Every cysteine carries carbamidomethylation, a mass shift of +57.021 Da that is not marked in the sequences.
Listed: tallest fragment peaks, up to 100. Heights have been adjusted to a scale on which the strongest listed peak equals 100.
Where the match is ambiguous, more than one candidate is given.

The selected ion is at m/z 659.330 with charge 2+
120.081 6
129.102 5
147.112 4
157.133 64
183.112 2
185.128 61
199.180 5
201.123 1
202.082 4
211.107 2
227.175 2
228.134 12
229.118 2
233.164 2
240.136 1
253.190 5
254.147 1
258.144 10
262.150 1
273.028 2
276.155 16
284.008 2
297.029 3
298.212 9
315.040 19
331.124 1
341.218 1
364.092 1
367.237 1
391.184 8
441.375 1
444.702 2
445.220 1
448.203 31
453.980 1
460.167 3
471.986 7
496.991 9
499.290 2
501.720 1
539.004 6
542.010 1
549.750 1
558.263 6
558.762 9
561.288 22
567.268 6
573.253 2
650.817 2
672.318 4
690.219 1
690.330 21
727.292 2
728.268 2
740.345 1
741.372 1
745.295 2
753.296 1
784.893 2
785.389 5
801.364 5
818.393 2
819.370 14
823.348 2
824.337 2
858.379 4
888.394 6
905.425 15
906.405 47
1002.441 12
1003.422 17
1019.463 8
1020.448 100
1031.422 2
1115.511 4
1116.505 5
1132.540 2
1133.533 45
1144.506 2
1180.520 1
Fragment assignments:
y1 +K 147.112
y2 +E 276.155
y3 +D 391.184
y4 +G 448.203
y5 +L 561.288
y6 +E 690.330
y7 +Q[Deamidated] 819.370
y8 +S 906.405
y9 +N 1020.448
y10 +I 1133.533
y10^2+ 567.268
b2 +AL 185.128
b3 +I 298.212
b5 +NS 499.290
y1-H2O 129.102
y2-H2O 258.144
y6-H2O 672.318
y7-H2O 801.364
y8-H2O 888.394
y8-H2O^2+ 444.702
y9-H2O 1002.441
y9-NH3 1003.422
y9-H2O^2+ 501.720
y10-H2O 1115.511
y10-NH3 1116.505
y10-H2O^2+ 558.263
y10-NH3^2+ 558.762
b7-NH3 740.345
a2 157.133
parent-NH3^2+ 650.817
int. LI-CO 199.180
int. NS 202.082
int. LI 227.175
int. IN 228.134
int. NSQ[Deamidated] 331.124
int. LIN 341.218
int. NSQ[Deamidated]E 460.167
Sequence: ALINSQ[Deamidated]ELGDEK
Match probability: 98%
Next best: none found
PTMs: deamidation on Q6
Protein: Inhibitor of growth protein 2 (ING2, Q9H160)
Protein's organism: Homo sapiens
Neutral mass: 1316.645 Da
Residues whose order the peaks leave open: A1-L2

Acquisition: In terms of species, the sample is from Homo sapiens. Cleavage enzyme: trypsin. Fragment ions were generated by HCD.